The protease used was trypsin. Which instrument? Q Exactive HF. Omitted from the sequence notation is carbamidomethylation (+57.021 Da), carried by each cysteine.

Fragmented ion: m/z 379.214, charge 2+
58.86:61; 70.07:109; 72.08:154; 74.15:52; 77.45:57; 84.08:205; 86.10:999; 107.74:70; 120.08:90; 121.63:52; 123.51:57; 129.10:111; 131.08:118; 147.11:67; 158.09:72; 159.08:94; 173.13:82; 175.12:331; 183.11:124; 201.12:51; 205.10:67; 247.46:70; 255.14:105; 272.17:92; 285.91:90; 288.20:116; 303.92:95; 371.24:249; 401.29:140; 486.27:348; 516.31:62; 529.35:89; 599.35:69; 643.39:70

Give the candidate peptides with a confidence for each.
ASLDVPR
Confidence: almost certain, 99%

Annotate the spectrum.
70.07 -> imm. P | 72.08 -> imm. V | 86.10 -> imm. L/I | 131.08 -> a2 | 158.09 -> y1-NH3 | 159.08 -> b2 | 173.13 -> int. SL-CO | 175.12 -> y1 | 183.11 -> int. SL-H2O | 201.12 -> int. SL | 255.14 -> y2-NH3 | 272.17 -> y2 | 371.24 -> y3 | 486.27 -> y4 | 599.35 -> y5

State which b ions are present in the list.
b2.

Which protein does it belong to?
SH3 domain-containing protein (ASPBRDRAFT_125583, A0A1L9UJS9), residues 929 to 935.